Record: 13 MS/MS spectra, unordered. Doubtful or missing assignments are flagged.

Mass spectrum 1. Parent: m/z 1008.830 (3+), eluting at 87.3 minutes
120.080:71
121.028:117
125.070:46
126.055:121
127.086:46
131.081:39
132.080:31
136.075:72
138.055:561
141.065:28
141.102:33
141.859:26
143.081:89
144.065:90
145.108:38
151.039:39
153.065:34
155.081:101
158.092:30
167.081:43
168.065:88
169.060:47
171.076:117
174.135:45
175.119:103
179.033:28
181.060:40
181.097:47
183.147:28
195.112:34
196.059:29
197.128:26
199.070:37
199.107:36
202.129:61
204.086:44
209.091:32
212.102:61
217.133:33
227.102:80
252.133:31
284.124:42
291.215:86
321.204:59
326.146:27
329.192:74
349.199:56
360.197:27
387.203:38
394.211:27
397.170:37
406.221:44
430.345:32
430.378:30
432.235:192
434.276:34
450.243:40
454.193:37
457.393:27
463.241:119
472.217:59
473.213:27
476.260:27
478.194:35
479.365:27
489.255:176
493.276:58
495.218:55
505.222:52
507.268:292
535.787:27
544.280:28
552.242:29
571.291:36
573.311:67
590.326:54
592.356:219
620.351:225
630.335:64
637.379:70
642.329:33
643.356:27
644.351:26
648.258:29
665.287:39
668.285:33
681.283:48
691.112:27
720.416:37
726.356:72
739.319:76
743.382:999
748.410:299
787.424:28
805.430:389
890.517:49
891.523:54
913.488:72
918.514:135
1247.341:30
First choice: (itraq4)-GFTGLQGLP(ox)GP(ox)P(ox)GPNGEQGSAGIP(ox)GPFGPR [20%]; else (itraq4)-GFTGLQGLP(ox)GPP(ox)GP(ox)NGEQGSAGIP(ox)GPFGPR [15%]
Same sequence; the site is what is uncertain.
Explained peaks, taking the likeliest candidate: F immonium 120.080, internal GP-CO 127.086, internal P(ox)G-CO 143.081, cleaved tag 145.108, internal GP 155.081, y1-NH3 158.092, internal P(ox)G 171.076, a1 174.135, y1 175.119, internal P(ox)P(ox)-CO 199.107, b1 202.129, internal PN 212.102, internal P(ox)P(ox) 227.102, internal P(ox)GP(ox) 284.124, a2 321.204, internal GPNG 326.146, y3 329.192, b2 349.199, internal P(ox)GP(ox)P(ox) 397.170, b3-H2O 432.235, b3 450.243, internal P(ox)GP(ox)P(ox)G 454.193, internal P(ox)GPFG 472.217, y4 476.260, b4-H2O 489.255, internal P(ox)P(ox)GPN 495.218, b4 507.268, internal P(ox)P(ox)GPNG 552.242, y5 573.311, a5 592.356, b5 620.351, y6 630.335, a6 720.416, y7-NH3 726.356, y7 743.382, b6 748.410, b7-H2O 787.424, b7 805.430, a8 890.517, a8 isotope 891.523, y9 913.488, b8 918.514

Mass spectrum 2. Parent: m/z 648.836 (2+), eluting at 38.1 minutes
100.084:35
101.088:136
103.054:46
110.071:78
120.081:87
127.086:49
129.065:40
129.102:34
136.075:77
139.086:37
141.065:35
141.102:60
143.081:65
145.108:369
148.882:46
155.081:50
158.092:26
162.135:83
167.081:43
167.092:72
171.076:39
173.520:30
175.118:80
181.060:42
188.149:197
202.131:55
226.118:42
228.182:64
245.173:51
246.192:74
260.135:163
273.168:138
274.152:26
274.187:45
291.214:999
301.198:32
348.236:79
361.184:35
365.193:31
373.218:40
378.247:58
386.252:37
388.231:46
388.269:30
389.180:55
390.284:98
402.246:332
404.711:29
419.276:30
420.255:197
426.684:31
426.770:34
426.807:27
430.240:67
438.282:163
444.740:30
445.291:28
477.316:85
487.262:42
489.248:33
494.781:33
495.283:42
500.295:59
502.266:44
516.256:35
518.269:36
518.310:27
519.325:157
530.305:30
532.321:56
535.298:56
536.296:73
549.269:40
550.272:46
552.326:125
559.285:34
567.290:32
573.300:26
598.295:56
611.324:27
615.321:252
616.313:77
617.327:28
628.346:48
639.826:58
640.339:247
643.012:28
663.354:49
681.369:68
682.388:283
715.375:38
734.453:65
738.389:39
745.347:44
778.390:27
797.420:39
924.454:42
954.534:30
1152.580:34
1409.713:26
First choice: (itraq4)-DLGE(cam)ENFK(itraq4) [70%]
Explained peaks: F immonium 120.081, cleaved tag 145.108, b1 260.135, y1-NH3 274.187, y1 291.214, b2 373.218, a3 402.246, b3 430.240, y2 438.282, y3-NH3 535.298, y3 552.326, b4-H2O 598.295, p-H2O^2+ 639.826, y4-H2O 663.354, y4 681.369, b5 745.347, y6 924.454

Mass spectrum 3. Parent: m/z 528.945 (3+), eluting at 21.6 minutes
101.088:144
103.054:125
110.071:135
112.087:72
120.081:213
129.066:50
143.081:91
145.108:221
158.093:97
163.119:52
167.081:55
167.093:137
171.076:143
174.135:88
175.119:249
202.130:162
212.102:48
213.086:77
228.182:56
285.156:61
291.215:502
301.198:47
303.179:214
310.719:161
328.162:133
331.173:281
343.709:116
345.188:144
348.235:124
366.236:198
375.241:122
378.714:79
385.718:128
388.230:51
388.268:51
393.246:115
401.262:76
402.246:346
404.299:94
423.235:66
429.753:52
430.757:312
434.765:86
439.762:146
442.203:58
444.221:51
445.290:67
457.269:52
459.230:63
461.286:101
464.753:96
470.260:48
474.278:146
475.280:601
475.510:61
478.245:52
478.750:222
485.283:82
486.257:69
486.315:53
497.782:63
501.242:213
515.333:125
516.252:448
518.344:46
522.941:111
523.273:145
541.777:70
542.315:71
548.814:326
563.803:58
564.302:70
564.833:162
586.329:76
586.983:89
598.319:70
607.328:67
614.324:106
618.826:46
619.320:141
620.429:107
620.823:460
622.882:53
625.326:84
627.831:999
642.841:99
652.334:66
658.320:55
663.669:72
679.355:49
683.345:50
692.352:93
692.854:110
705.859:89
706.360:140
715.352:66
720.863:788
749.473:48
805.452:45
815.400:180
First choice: (itraq4)-GEP(ox)GLRGEIGNP(ox)GR [75%]
Explained peaks: R-NH3 immonium 112.087, cleaved tag 145.108, y1-NH3 158.093, a1 174.135, y1 175.119, b1 202.130, internal IGN 285.156, a2 303.179, y3-NH3 328.162, b2 331.173, y3 345.188, b6^2+ 385.718, y4-NH3 442.203, b3 444.221, y4 459.230, b8^2+ 478.750, y9^2+ 486.257, b4 501.242, y5 516.252, p-H2O^3+ 522.941, p-NH3^3+ 523.273, b10^2+ 563.803, b10^2+ isotope 564.302, a5 586.329, b5 614.324, y12-H2O^2+ 618.826, y12-NH3^2+ 619.320, b11^2+ 620.823, y12^2+ 627.831, y13-H2O^2+ 683.345, y13^2+ 692.352, y13^2+ isotope 692.854, b13^2+ 705.859, b13^2+ isotope 706.360, y8 815.400

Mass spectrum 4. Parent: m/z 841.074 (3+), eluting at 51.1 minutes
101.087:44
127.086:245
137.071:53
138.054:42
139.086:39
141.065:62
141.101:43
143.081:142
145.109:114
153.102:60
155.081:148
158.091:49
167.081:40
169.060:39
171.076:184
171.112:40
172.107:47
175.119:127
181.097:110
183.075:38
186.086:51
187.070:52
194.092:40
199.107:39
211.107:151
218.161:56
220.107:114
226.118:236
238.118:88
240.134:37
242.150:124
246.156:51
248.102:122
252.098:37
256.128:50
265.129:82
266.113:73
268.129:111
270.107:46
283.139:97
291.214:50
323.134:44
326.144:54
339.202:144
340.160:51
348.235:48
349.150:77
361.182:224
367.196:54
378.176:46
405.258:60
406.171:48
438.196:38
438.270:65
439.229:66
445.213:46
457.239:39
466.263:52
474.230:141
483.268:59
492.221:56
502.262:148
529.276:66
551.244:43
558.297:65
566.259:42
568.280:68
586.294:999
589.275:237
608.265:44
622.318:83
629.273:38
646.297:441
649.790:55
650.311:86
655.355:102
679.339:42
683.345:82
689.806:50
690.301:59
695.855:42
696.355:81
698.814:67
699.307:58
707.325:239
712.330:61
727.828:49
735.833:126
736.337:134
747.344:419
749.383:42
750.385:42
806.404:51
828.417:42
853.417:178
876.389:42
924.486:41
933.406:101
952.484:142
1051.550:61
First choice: (itraq4)-TGP(ox)P(ox)GPP(ox)GVVGPQGPTGETGPMGER [70%]
Explained peaks: internal GP-CO 127.086, internal GP(ox)-CO 143.081, cleaved tag 145.109, internal GP 155.081, y1-NH3 158.091, internal GE-H2O 169.060, internal GP(ox) 171.076, internal PT-CO 171.112, y1 175.119, y3^2+ 181.097, internal QG 186.086, internal GE 187.070, internal PT 199.107, internal PP(ox) 211.107, a1 218.161, internal PQ 226.118, internal GPT-H2O 238.118, b1 246.156, internal GPT 256.128, internal P(ox)GP 268.129, internal GPQ 283.139, internal GPQG 340.160, y3 361.182, internal PP(ox)GV 367.196, internal P(ox)GPP(ox)G 438.196, internal PP(ox)GVV 466.263, y4 492.221, b4 529.276, internal P(ox)P(ox)GPP(ox)G 551.244, a5 558.297, y11^2+ 566.259, b5-H2O 568.280, b5 586.294, y5 589.275, y6-NH3 629.273, y6 646.297, y13-H2O^2+ 649.790, a6 655.355, b6 683.345, y14-NH3^2+ 698.814, y14^2+ 707.325, y15^2+ 735.833, y15^2+ isotope 736.337, y7 747.344, b8 853.417, y8 876.389, a9 924.486, y9 933.406, b9 952.484, b10 1051.550

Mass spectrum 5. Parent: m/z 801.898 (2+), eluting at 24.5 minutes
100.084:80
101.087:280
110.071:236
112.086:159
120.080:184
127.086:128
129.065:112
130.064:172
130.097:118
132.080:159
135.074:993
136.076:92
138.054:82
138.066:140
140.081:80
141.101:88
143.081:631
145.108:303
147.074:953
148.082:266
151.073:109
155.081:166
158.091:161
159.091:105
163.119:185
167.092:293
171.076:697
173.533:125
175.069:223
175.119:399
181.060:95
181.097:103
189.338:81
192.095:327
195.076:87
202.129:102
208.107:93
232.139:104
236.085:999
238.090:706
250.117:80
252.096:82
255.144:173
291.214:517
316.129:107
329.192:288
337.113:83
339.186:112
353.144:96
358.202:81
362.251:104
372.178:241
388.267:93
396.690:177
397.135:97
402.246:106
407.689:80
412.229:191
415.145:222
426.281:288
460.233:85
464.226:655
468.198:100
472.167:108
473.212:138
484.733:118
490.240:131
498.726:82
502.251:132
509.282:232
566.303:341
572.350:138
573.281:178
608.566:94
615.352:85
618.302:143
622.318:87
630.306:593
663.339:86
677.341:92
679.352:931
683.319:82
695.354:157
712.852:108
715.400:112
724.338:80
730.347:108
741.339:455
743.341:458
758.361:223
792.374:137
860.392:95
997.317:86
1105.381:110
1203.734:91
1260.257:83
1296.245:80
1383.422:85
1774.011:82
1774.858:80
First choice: (itraq4)-H(cam)YQINQQWER [40%]
Explained peaks: H immonium 110.071, R-NH3 immonium 112.086, Y immonium 136.076, cleaved tag 145.108, y1-NH3 158.091, W immonium 159.091, y1 175.119, b1 339.186, y3-NH3 473.212, b6-NH3^2+ 484.733, y3 490.240, b2 502.251, y4 618.302, b3 630.306, y6 860.392

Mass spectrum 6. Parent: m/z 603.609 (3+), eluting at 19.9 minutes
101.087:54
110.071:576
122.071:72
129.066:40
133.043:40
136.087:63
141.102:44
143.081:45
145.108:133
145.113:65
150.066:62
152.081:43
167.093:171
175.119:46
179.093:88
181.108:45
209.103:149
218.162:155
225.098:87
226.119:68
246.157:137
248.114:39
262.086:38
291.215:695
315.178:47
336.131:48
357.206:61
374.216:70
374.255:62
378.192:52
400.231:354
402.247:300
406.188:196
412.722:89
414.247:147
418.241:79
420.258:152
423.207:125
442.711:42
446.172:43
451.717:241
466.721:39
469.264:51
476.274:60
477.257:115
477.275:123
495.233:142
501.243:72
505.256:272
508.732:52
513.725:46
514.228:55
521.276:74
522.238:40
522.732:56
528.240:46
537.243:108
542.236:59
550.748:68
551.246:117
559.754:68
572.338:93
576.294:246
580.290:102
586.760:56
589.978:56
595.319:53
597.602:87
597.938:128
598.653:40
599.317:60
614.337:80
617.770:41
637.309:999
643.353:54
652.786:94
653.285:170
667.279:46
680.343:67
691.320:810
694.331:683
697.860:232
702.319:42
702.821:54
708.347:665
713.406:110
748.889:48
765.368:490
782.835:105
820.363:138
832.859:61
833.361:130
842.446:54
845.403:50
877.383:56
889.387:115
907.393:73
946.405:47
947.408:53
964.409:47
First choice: (itraq4)-TC(cam)VADESH(cam)AGC(cam)EK(itraq4) [55%]; else (itraq4)-TC(cam)VADE(cam)SHAGC(cam)EK(itraq4) [10%]
Same sequence; the site is what is uncertain.
Explained peaks, taking the likeliest candidate: H immonium 110.071, internal AG 129.066, C(cam) immonium 133.043, cleaved tag 145.108, a1 218.162, b1 246.157, y1 291.215, a2 378.192, y2-H2O 402.247, b2 406.188, y2 420.258, y6-H2O^2+ 442.711, internal C(cam)VAD 446.172, y6^2+ 451.717, a3 477.257, y7^2+ 495.233, b3 505.256, b8-H2O^2+ 542.236, y8-H2O^2+ 550.748, b8^2+ 551.246, y8^2+ 559.754, b4 576.294, y3 580.290, b9^2+ 586.760, p-H2O^3+ 597.602, p-NH3^3+ 597.938, y4 637.309, y10^2+ 652.786, b5 691.320, y11^2+ 702.319, y11^2+ isotope 702.821, y5 708.347, b6 820.363, b7-H2O 889.387, b7 907.393

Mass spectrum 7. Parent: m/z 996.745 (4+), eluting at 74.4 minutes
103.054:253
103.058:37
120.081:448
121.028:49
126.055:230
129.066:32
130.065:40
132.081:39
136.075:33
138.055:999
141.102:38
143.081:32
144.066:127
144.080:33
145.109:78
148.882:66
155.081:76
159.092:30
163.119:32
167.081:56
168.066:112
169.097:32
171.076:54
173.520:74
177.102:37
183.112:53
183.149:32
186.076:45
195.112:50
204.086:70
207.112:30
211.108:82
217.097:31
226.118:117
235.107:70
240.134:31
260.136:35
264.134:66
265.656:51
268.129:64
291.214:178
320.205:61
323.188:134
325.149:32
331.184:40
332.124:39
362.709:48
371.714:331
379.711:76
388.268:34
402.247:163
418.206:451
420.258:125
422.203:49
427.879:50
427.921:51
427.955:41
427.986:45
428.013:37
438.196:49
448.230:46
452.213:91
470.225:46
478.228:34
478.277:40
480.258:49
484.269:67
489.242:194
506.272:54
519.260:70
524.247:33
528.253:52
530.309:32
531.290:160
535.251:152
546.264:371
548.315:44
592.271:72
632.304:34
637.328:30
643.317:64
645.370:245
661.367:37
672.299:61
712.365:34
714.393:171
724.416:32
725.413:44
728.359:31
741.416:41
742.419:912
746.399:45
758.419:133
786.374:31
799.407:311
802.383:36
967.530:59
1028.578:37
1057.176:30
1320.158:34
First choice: no confident match

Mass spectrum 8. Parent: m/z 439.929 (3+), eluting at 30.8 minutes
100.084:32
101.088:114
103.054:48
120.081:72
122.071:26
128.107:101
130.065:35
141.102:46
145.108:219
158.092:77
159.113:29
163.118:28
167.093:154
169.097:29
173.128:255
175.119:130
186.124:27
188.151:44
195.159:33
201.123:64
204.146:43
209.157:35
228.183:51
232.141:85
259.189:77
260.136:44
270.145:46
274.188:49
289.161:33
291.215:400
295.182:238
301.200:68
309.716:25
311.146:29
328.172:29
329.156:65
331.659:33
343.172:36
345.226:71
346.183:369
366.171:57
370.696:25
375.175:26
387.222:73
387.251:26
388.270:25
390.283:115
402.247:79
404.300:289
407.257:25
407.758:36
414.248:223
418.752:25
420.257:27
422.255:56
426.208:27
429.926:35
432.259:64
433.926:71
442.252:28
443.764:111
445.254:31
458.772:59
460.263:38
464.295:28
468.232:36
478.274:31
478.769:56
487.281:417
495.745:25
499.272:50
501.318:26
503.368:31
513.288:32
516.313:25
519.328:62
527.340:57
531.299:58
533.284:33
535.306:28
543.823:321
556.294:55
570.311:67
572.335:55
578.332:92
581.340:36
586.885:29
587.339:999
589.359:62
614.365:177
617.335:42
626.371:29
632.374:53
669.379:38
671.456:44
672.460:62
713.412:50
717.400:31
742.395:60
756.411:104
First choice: (itraq4)-SISISVAR(me)GGGR [90%]
Explained peaks: cleaved tag 145.108, y1-NH3 158.092, internal IS-CO 173.128, y1 175.119, internal IS 201.123, a1 204.146, b1 232.141, y3 289.161, y4-H2O 328.172, y4-NH3 329.156, b2 345.226, y4 346.183, y8^2+ 387.222, b3-H2O 414.248, b3 432.259, p-H2O^3+ 433.926, y9^2+ 443.764, y10-H2O^2+ 478.274, y10-NH3^2+ 478.769, y10^2+ 487.281, y5-NH3 499.272, b10-NH3^2+ 535.306, b10^2+ 543.823, y6-NH3 570.311, b11^2+ 572.335, y6 587.339, b5-H2O 614.365, b5 632.374, y7-NH3 669.379, y8-NH3 756.411

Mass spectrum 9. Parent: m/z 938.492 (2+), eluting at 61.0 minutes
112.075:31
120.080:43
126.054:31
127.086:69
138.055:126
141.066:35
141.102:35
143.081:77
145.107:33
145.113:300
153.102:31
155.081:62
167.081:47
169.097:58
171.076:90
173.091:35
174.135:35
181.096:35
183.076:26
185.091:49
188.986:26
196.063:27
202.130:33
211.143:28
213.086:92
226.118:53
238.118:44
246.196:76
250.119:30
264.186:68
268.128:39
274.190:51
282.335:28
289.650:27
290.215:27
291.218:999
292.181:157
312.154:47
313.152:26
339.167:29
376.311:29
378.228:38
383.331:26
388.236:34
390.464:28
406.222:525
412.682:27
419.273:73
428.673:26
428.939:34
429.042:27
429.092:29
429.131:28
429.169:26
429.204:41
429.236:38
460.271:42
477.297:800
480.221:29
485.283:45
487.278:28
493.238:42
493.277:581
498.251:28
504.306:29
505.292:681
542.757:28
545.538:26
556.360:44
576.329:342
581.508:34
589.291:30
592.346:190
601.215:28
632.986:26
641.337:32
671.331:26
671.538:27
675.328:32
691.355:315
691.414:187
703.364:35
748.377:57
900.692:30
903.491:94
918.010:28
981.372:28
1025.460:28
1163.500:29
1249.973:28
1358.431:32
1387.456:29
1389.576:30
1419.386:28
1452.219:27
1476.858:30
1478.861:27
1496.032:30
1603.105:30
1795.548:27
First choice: (itraq4)-FNVAN(deam)GGPAPDVVSDK(itraq4) [90%]
Explained peaks: F immonium 120.080, internal GP-CO 127.086, internal PA-CO 141.102, internal GP 155.081, internal PA 169.097, internal PD-CO 185.091, internal PD 213.086, internal GPA 226.118, a1 264.186, y1-NH3 274.190, y1 291.218, b1 292.181, internal PDV 312.154, a2 378.228, y2-H2O 388.236, b2 406.222, a3 477.297, b3-H2O 487.278, y3 493.277, b3 505.292, b4 576.329, y4 592.346, b5 691.355, y5 691.414, b6 748.377, y7 903.491

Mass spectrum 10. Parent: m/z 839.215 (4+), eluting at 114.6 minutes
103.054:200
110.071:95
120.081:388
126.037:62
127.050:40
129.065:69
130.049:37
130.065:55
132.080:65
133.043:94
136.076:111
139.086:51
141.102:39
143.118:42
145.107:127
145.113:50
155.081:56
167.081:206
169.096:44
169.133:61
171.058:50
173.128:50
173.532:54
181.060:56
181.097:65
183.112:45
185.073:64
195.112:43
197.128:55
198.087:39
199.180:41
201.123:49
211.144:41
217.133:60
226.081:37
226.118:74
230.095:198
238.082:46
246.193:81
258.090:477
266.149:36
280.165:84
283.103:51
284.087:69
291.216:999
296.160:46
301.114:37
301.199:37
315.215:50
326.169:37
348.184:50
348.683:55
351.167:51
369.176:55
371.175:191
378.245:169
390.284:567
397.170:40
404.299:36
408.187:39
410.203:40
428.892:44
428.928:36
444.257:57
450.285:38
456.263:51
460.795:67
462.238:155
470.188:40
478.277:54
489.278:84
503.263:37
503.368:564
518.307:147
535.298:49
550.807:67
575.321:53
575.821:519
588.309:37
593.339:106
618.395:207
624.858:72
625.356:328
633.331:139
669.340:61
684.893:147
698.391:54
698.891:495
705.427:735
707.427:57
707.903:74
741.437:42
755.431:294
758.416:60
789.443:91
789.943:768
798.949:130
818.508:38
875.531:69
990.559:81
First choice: (itraq4)-GLYGIK(itraq4)DDVFLSVPC(cam)ILGQN(deam)GISDLVK(itraq4) [90%]
Explained peaks: F immonium 120.081, C(cam) immonium 133.043, Y immonium 136.076, internal VP-CO 169.133, internal LS-CO 173.128, internal LS-H2O 183.112, internal VP 197.128, internal LS 201.123, internal PC(cam)-CO 230.095, internal PC(cam) 258.090, y1 291.216, internal GQN(deam) 301.114, b2 315.215, internal PC(cam)I 371.175, y2 390.284, a3 450.285, b6^2+ 460.795, b3 478.277, y3 503.368, b7^2+ 518.307, b4 535.298, y9-H2O^2+ 550.807, b8^2+ 575.821, y4 618.395, b9^2+ 625.356, internal PC(cam)ILGQ 669.340, b10^2+ 698.891, y5 705.427, b11^2+ 755.431, b12-H2O^2+ 789.943, b12^2+ 798.949, y6 818.508, y7 875.531, y8 990.559

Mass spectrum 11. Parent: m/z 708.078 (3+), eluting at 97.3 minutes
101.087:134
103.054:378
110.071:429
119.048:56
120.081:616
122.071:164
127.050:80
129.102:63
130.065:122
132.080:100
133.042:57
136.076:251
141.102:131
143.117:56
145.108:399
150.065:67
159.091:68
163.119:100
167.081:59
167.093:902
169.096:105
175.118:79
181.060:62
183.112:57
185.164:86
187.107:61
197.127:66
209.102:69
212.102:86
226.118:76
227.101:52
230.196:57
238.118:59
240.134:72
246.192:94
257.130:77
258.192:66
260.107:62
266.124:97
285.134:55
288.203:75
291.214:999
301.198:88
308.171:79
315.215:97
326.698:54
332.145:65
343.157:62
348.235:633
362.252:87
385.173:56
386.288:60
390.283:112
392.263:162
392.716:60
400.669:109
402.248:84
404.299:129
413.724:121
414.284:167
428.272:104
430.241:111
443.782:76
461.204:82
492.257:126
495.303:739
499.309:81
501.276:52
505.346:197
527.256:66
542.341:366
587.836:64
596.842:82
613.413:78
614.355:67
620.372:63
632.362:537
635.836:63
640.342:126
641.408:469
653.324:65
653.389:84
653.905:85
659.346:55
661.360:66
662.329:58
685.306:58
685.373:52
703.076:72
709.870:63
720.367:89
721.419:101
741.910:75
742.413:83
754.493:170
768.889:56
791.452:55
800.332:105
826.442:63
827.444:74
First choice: (itraq4)-LLGNVLVC(cam)VLAH(cam)HFGK(itraq4) [75%]
Explained peaks: H immonium 110.071, F immonium 120.081, C(cam) immonium 133.042, cleaved tag 145.108, a1 230.196, b1 258.192, y1 291.214, y4-NH3^2+ 308.171, y2 348.235, y5^2+ 413.724, y3 495.303, b4 542.341, a5 613.413, y4-H2O 614.355, y4 632.362, b5 641.408, b6 754.493, y5 826.442

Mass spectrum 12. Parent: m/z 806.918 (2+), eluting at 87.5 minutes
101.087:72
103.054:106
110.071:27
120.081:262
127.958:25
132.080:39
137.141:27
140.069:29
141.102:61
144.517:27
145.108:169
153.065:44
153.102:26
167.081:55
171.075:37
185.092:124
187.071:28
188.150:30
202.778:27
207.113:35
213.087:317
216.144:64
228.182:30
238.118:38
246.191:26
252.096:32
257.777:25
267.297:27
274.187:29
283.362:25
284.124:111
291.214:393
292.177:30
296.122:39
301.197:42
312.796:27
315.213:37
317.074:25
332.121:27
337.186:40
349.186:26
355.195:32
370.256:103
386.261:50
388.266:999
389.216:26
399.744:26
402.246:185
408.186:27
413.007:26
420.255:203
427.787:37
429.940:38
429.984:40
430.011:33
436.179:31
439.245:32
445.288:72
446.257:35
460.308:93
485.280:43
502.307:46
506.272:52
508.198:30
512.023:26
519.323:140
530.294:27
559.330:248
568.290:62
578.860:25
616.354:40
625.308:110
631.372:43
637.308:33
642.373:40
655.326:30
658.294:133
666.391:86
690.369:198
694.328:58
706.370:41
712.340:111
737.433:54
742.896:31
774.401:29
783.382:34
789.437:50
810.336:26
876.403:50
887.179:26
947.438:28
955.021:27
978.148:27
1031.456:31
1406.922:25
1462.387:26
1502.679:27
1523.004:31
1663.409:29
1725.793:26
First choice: (itraq4)-AVMDD(-h2o)FAAFVEK(itraq4) [45%]; else (itraq4)-AVMD(-h2o)DFAAFVEK(itraq4) [45%]
Same sequence; the site is what is uncertain.
Explained peaks, taking the likeliest candidate: F immonium 120.081, cleaved tag 145.108, a1 188.150, b1 216.144, y1-NH3 274.187, y1 291.214, b2 315.213, internal AAFV 389.216, y2-H2O 402.246, y2 420.255, b3 446.257, y3 519.323, b5 658.294, y4 666.391, y5 737.433, b7 876.403, b8 947.438

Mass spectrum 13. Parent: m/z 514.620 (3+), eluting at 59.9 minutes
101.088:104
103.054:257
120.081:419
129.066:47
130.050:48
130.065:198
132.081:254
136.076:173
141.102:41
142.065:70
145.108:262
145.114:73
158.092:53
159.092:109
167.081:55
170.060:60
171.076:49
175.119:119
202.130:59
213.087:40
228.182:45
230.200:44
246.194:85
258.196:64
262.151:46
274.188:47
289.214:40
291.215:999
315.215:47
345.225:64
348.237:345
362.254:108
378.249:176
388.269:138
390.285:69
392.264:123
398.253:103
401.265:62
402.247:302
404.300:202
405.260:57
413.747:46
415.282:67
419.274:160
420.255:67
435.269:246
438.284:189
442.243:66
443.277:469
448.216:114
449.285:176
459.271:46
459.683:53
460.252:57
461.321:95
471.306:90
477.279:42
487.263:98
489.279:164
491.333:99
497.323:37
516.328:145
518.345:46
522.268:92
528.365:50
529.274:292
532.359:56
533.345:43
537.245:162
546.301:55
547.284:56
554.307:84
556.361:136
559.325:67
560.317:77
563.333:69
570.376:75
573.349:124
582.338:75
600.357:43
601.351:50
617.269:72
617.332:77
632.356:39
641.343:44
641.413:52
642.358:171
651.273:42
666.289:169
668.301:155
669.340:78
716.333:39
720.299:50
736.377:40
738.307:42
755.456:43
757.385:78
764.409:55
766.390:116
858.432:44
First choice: no reliable match

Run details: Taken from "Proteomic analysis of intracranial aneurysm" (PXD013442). Sample: Homo sapiens. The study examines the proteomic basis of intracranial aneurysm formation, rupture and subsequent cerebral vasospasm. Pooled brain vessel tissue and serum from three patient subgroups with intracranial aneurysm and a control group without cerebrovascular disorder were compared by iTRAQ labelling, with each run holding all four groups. Pooled tissue disrupted in liquid nitrogen, lysed in 0.5% SDS/100 mM TEAB, BCA assay; serum pooled and depleted with MARS-14 column; iTRAQ labelling; LC-MS/MS on LTQ Orbitrap. The sample: material: brain vessel tissue; groups in itraq mix: control and three intracranial aneurysm subgroups (pooled). The peptides result from digestion with trypsin. Acquired on LTQ Orbitrap with HCD.